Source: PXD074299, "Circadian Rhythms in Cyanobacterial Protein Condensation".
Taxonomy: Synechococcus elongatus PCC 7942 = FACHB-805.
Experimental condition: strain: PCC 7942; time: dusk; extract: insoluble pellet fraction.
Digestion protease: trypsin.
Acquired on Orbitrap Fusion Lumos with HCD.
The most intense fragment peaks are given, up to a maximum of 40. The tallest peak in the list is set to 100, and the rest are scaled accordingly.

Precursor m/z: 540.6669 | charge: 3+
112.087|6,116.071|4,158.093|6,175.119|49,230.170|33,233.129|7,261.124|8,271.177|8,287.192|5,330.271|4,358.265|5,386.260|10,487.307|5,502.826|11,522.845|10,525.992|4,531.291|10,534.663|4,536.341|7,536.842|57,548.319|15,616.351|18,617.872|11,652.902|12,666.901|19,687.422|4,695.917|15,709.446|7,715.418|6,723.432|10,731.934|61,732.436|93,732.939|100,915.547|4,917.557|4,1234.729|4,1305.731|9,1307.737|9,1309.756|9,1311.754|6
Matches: {"[+229.1629]-GVTEVK[+229.1629]PYLR": 0.99}
Elemental formula: C69[13C]8H128N16[15N]2O19
Precursor mass error: -1.4 ppm
Matched intensity: 43%
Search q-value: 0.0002
Precursor neutral mass: 1618.979 Da
Order not fixed by the main ion series: P7-Y8
Interpreted peaks: 175.119: y1, 548.319: y4, 502.826: y6^2, 1234.729: y8, 617.872: y8^2, 287.192: b1, 386.260: b2, 487.307: b3, 616.351: b4, 715.418: b5, 536.842: b6^2, 666.901: b8^2, 158.093: y1-17, 271.177: y2-17, 531.291: y4-17, 358.265: a2, 687.422: a5, 534.663: precursor-18^3, 112.087: imm R-17, 230.170: intact tag